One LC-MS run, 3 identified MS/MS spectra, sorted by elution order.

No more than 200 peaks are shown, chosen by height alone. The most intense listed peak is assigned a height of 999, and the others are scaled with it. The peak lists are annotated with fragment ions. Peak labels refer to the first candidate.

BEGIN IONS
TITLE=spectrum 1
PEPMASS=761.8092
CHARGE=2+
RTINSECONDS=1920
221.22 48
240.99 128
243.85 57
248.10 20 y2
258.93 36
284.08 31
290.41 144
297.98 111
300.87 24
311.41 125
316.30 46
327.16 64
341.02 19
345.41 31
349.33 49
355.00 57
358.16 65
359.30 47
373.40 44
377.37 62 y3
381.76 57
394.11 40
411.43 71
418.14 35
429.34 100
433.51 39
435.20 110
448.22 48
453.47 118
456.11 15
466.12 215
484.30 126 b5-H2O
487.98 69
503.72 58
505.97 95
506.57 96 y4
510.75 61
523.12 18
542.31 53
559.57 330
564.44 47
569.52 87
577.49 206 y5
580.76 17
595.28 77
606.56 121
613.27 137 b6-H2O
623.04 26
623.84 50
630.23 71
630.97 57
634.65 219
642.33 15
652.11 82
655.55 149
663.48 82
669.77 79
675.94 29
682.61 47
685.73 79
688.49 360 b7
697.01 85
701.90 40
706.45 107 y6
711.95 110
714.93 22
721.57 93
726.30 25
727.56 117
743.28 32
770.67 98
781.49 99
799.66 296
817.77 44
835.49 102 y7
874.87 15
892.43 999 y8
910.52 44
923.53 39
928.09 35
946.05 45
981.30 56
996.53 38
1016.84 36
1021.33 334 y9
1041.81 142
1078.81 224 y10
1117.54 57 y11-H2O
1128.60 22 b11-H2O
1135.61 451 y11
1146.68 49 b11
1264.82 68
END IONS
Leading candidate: EEEGGEGEEAEETK
Probability: 99%
Modifications: none
Monoisotopic mass: 1521.5955 Da

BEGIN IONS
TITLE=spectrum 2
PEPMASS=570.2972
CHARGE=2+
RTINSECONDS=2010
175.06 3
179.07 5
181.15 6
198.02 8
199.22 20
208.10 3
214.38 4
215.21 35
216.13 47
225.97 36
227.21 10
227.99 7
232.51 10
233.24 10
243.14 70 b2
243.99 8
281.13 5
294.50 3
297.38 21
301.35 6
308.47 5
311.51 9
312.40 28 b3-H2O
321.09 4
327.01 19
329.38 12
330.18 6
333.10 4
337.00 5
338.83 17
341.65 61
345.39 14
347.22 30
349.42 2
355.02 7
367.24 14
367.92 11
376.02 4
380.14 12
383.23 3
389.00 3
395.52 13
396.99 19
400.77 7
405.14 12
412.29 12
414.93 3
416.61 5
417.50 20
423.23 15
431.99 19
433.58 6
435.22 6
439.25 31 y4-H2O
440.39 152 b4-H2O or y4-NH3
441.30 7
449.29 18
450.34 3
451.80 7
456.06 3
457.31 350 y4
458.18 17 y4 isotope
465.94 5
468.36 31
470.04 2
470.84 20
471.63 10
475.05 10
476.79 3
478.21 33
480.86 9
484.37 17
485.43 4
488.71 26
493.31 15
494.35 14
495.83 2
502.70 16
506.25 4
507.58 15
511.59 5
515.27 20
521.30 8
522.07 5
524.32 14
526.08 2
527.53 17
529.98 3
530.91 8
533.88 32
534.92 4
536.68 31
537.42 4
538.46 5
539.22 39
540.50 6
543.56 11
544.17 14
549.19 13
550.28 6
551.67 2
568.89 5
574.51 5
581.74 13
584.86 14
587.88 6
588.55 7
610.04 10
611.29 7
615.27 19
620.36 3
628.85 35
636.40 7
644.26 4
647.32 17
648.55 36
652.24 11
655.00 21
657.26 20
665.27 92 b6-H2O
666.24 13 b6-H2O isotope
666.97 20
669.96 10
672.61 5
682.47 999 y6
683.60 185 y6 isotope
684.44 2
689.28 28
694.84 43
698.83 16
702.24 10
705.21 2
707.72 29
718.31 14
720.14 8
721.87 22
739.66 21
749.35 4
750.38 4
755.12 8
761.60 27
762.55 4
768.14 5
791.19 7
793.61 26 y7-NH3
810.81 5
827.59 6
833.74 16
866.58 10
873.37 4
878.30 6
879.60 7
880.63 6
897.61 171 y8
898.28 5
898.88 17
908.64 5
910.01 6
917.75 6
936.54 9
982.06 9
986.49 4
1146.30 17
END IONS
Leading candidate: LESQPQPQGR
Probability: 90%
Modifications: none
Monoisotopic mass: 1138.5731 Da

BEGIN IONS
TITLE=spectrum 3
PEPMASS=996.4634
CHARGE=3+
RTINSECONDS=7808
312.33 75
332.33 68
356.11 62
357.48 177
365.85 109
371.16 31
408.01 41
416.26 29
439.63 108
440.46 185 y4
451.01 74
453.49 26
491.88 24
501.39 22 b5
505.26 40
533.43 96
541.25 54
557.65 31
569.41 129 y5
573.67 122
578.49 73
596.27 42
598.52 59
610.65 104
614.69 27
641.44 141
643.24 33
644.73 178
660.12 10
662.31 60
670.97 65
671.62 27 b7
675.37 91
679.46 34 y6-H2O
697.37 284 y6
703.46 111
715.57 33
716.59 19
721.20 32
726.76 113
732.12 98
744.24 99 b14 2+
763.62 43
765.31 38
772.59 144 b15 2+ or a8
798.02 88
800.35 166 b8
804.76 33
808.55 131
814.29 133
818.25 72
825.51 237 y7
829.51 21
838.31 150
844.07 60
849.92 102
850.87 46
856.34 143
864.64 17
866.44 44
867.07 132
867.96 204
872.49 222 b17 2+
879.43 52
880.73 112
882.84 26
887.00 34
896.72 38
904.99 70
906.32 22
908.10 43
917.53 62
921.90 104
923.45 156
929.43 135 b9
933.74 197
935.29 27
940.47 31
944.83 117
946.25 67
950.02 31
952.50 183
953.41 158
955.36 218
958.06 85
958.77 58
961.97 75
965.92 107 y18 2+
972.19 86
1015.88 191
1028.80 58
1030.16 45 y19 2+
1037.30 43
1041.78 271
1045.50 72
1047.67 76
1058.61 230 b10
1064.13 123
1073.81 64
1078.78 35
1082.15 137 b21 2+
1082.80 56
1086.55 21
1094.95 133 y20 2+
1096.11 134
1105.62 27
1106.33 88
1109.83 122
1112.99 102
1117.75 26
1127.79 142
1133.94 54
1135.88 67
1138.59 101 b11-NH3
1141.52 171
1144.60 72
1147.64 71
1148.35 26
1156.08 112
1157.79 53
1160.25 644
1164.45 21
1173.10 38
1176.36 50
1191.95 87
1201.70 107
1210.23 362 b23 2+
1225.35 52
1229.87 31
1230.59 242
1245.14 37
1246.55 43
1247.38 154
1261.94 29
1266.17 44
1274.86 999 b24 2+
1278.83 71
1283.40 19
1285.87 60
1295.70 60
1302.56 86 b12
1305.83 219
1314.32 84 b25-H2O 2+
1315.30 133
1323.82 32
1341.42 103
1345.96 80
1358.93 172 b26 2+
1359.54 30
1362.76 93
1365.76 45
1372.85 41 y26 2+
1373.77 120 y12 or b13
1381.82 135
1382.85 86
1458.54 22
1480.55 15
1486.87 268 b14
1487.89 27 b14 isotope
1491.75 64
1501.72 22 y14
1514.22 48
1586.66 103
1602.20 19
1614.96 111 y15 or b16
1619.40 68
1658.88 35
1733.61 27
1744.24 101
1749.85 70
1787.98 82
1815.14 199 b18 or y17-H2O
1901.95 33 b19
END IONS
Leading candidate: DQGEAGLEEEPFALGAEASNFQQEPAPR
Probability: 99%
Modifications: none
Monoisotopic mass: 2986.3581 Da

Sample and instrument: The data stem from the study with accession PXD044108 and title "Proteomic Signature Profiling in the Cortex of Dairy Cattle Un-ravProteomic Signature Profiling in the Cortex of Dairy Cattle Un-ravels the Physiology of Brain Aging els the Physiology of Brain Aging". The sample was taken from Bos taurus. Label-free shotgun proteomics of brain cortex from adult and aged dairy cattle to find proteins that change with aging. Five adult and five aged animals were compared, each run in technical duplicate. The sample: material: brain cortex; health: healthy; treatment: adult (7-12 years). Enzyme used for proteolysis: trypsin. Acquired on LTQ Orbitrap with CID. Low-resolution MS/MS; allow 0.5 m/z on fragment masses.